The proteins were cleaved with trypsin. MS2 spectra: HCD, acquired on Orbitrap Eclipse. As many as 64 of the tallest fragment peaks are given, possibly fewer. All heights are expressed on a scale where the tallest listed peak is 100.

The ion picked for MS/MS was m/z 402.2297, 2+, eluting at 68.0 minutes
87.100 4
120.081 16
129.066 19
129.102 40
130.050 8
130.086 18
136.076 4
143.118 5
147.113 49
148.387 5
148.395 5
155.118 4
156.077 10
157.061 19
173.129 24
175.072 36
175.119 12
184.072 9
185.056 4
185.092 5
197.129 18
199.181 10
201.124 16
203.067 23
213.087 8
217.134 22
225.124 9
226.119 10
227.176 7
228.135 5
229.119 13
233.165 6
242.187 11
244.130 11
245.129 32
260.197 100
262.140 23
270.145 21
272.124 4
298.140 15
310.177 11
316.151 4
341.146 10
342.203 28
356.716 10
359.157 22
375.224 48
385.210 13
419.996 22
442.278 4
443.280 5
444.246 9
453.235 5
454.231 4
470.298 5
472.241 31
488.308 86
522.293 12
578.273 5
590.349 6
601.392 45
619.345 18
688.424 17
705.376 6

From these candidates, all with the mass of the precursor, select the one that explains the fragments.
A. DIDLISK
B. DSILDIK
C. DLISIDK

Choose B, DSILDIK. Looking at matched b and y ions, we get 3 for A, 8 for B and 6 for C.

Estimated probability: 0.99
Identified fragments: y1-H2O (129.102) | y1-NH3 (130.086) | y1 (147.113) | internal SI-CO (173.129) | a2 (175.072) | b2-H2O (185.056) | internal IL-CO (199.181) | internal SI (201.124) | b2 (203.067) | internal IL (227.176) | internal LD (229.119) | y2-H2O (242.187) | y2 (260.197) | b3-H2O (298.140) | b3 (316.151) | internal ILD (342.203) | y3 (375.224) | y4-H2O (470.298) | y4 (488.308) | y5 (601.392) | y6 (688.424)